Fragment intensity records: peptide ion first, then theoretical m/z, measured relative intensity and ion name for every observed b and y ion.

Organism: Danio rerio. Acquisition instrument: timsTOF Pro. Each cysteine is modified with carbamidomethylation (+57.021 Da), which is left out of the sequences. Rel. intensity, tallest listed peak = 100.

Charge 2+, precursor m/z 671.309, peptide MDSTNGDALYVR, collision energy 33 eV
247.075	86	b_2
274.187	20	y_2
334.107	63	b_3
435.154	28	b_4
437.251	87	y_3
549.197	59	b_5
550.335	34	y_4
621.372	66	y_5
721.246	45	b_7
736.399	99	y_6
792.283	75	b_8
793.420	100	y_7
905.367	13	b_9
907.463	72	y_8
1008.511	27	y_9
1095.543	15	y_10
1210.570	35	y_11

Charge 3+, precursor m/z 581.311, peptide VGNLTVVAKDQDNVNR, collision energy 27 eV
271.140	15	b_3
384.224	15	b_4
485.272	57	b_5
494.744	43	y_8^2
502.273	21	y_4
530.263	47	y_9^2
579.797	21	y_10^2
617.300	62	y_5
620.830	57	b_12^2
629.331	100	y_11^2
679.855	79	y_12^2
736.397	37	y_13^2
793.418	38	y_14^2
821.929	17	y_15^2
860.386	73	y_7

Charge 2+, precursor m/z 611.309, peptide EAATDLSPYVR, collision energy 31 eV
272.124	85	b_3
488.199	86	b_5
534.303	76	y_4
621.336	100	y_5
734.420	47	y_6
849.446	54	y_7
950.494	75	y_8
1021.531	75	y_9

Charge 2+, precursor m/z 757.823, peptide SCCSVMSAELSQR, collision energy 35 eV
248.070	53	b_2
303.178	76	y_2
390.210	100	y_3
408.101	65	b_3
495.133	78	b_4
503.294	50	y_4
594.201	35	b_5
632.336	69	y_5
703.373	13	y_6
725.242	15	b_6
790.405	81	y_7
812.274	13	b_7
883.311	43	b_8
921.446	78	y_8
1012.353	15	b_9
1020.514	68	y_9
1107.546	71	y_10
1125.437	15	b_10
1267.577	15	y_11

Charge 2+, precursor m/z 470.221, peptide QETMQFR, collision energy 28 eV
258.108	16	b_2
322.187	97	y_2
359.156	28	b_3
450.246	100	y_3
581.286	48	y_4
682.334	15	y_5
811.377	51	y_6

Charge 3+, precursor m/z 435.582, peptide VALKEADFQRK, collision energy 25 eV
303.214	67	y_2
347.188	74	y_5^2
431.272	13	y_3
447.227	72	y_7^2
511.275	74	y_8^2
541.334	16	b_5
567.817	58	y_9^2
578.341	52	y_4
603.336	16	y_10^2
612.372	100	b_6
693.368	67	y_5
764.405	77	y_6
893.448	72	y_7
1021.543	13	y_8
1205.664	13	y_10

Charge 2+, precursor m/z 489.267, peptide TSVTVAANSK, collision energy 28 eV
234.145	49	y_2
348.188	42	y_3
389.203	10	b_4
419.225	60	y_4
490.262	63	y_5
589.330	84	y_6
690.378	100	y_7
789.446	24	y_8
831.421	37	b_9